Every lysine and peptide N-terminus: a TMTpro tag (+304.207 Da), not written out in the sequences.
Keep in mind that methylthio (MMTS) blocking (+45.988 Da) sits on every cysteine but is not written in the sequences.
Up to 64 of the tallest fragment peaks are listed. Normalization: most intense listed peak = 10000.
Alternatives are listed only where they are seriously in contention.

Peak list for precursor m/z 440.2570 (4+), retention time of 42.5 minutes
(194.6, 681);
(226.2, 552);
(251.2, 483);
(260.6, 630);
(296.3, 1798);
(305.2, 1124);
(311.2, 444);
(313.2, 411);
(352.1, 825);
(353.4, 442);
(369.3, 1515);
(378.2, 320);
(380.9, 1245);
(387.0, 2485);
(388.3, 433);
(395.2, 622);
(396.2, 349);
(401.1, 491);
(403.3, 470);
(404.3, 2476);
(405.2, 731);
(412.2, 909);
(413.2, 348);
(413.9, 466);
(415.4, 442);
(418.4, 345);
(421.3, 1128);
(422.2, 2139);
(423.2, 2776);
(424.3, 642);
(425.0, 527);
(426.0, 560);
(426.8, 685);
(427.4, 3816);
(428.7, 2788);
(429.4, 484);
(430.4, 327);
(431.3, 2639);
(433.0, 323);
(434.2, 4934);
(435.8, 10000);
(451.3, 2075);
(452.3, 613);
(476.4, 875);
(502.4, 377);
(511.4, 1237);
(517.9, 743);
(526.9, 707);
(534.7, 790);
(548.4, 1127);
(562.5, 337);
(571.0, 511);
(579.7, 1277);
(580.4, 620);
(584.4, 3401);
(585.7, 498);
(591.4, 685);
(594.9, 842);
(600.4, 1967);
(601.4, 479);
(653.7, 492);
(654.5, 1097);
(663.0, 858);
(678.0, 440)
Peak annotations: y3++ = 296.3, b4++ = 369.3, y8+++ = 387.0, b1+ or y5++ = 404.3, y1-NH3+ = 434.2, prec-H2O++++ = 435.8, y1+ = 451.3, y1+ M+1 = 452.3, b6++ = 476.4, y7++ = 511.4, y8++ = 579.7, b8++ = 584.4, y3+ = 591.4, b3+ = 600.4, b3+ M+1 = 601.4, b10++ = 654.5
Peptide: VPVHDVTDAS[Dehydrated]K
Est. probability: 90%
Mods: dehydration on S10
Bonds covered: 5 of 10
Protein: Filamin-A (FLNA, P21333)
Position in protein: 1440-1450
Species: Homo sapiens
Observed mass: 1756.999 Da
Residues whose order the peaks leave open: V1-V3, D5-V6, T7-D8, A9-S10

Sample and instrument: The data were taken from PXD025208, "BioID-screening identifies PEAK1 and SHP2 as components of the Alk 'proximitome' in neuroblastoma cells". Species sampled: Homo sapiens. Sample details: strain: neuroblastoma cell line expressing inducible ALK-BirA*; material: cells; extract: streptavidin pull-down of biotinylated proteins. The protease here was trypsin. Instrument used: Orbitrap Fusion Lumos. Fragmentation used: CID. Low-resolution MS/MS; allow 0.5 m/z on fragment masses.